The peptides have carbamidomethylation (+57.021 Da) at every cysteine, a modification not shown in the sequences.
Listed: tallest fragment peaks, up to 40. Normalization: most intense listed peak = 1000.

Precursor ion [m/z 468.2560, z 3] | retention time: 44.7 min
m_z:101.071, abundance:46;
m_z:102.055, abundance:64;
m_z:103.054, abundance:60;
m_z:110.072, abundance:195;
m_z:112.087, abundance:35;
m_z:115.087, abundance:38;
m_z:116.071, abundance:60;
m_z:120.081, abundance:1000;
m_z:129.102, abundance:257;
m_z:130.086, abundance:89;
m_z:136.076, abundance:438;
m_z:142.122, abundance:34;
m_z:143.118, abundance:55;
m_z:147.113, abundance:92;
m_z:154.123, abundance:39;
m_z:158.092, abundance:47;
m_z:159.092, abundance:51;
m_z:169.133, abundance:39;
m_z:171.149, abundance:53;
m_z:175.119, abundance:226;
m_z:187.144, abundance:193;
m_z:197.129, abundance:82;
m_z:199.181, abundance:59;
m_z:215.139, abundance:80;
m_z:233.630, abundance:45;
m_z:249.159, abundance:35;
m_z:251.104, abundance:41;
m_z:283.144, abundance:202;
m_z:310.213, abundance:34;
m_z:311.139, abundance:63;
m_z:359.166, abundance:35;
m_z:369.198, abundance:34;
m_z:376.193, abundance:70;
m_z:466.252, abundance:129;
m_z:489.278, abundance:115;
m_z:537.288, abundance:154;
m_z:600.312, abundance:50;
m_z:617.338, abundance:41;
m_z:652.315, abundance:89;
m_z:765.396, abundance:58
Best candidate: FYITIIDAPGHR, very strong
Modified residues: none | Chemical formula: C66H99N17O17 | Intensity explained: 68% | Bond coverage: 7 of 11 | Order taken from the database: F1-Y2, I3-I5, G10-H11
Labelled peaks: {"H immonium": 110.072, "R-NH3 immonium": 112.087, "F immonium": 120.081, "Y immonium": 136.076, "y1-NH3": 158.092, "y1": 175.119, "int IT-CO": 187.144, "int IT-H2O": 197.129, "int IT": 215.139, "y4 2+": 233.630, "a2": 283.144, "b2": 311.139, "y3": 369.198, "y4": 466.252, "y5": 537.288, "y6": 652.315, "y7": 765.396}

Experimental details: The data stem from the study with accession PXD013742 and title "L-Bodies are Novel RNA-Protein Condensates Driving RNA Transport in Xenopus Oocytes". The sample is from Xenopus laevis. The sample: material: oocyte lysate, cross-linked, size-exclusion void-volume fractions; time: stage II oocyte. enzyme=trypsin. MS instrument: Q Exactive.